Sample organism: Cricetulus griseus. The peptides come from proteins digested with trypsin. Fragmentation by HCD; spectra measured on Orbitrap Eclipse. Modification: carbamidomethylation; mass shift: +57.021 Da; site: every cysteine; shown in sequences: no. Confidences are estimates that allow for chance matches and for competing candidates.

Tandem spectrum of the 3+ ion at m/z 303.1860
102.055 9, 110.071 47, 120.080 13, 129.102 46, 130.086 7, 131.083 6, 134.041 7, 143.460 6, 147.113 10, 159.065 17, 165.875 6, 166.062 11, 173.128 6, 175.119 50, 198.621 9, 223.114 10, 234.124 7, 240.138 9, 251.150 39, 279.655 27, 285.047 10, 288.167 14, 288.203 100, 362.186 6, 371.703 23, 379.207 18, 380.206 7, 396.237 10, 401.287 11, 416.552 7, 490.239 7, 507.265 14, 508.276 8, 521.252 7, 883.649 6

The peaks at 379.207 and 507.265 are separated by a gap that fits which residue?
The spacing of 128.058 matches glutamine (Q), whose residue mass is 128.059.

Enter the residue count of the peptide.
7 residues long.

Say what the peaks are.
[(175.119, "y1 +R"), (288.203, "y2 +I"), (401.287, "y3 +I"), (251.150, "b2 +IH"), (379.207, "b3 +Q"), (507.265, "b4 +Q"), (362.186, "b3-NH3"), (490.239, "b4-NH3"), (110.071, "imm H")]

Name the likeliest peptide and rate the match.
IHQQIIR [almost certain, 98%]

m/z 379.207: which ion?
m/z 379.207 corresponds to b3, i.e. the first 3 residues (IHQ), charge 1+.

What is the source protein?
Actin cross-linking family 7 (Macf1, A0A9J7GP70), residues 5449 to 5455 (shared; other genes: 4).